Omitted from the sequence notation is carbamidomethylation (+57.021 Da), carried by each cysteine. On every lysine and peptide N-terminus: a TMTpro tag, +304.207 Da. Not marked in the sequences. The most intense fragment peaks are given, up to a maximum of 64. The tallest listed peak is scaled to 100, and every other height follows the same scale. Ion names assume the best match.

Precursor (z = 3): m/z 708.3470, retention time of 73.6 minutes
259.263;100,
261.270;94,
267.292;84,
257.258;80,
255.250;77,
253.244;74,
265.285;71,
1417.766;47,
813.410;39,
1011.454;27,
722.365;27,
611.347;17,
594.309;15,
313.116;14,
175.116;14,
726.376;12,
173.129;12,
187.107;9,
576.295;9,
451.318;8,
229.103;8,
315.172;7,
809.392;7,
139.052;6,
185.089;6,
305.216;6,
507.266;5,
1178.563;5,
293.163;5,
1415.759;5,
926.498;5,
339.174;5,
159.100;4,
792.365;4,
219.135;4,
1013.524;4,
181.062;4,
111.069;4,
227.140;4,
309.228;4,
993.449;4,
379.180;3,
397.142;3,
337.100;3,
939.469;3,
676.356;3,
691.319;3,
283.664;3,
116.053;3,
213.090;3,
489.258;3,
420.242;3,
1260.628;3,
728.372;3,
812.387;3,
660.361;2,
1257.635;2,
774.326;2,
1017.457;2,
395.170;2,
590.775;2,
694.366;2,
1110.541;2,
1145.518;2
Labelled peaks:
mz,ion
305.216,intact tag
420.242,b1
451.318,y1
489.258,b2-H2O
507.266,b2
576.295,b3-H2O
594.309,b3
611.347,y2
694.366,a4
722.365,b4
726.376,y3
792.365,b5-NH3
809.392,b5
813.410,y4
926.498,y5
993.449,b7-H2O
1011.454,b7
1013.524,y6
1110.541,b8
First choice: DSSQSSDVSLSDCK
Chance of being right: 0.90
Next best: none in contention
Modified residues: only the fixed ones; Chemical formula: C73[13C]14H145N19[15N]4O35S; Calculated mass: 2122.0345 Da; Share of listed intensity explained: 20%; Cleavages seen: 12 of 13; Neutral mass: 2122.019 Da; Order not fixed by the main ion series: S6-D7

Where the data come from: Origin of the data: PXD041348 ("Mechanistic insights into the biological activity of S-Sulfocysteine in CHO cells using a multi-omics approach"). This sample is of Cricetulus griseus origin. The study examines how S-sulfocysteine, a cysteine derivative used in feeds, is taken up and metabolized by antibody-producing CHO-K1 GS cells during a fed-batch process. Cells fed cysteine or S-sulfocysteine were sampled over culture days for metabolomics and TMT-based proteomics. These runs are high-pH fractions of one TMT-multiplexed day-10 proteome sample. Cell pellets lysed in RIPA, reduced/alkylated, on-bead trypsin digestion (KingFisher), TMTpro 16plex labeling, mixed, high-pH reversed-phase fractionation; nanoLC on Aurora C18 column with timsTOF Pro in DDA-PASEF positive mode. The sample: run type: fraction series; strain: CHO-K1 GS; material: cells; extract: tryptic peptides, high pH reversed-phase fraction; fraction: fraction 1. The digesting enzyme was trypsin. Source instrument: timsTOF Pro.